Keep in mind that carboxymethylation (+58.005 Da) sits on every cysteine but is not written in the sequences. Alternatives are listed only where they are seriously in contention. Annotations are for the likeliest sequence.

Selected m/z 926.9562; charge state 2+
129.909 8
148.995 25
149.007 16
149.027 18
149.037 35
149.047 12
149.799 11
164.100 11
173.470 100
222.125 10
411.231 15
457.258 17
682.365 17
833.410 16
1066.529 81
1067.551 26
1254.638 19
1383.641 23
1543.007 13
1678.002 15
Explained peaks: y11 = 1066.529, y14 = 1383.641, y5 = 457.258, y7 = 682.365
Sequence: TSPAIESTPEGTPQPAGGR, 0.60; alternatively another sequence or form, 0.40
Measured neutral mass: 1851.898 Da

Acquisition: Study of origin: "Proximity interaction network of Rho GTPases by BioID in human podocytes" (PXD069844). This sample is of Homo sapiens origin. Proteins were subjected to digestion with trypsin. The mass spectrometer was Orbitrap Fusion.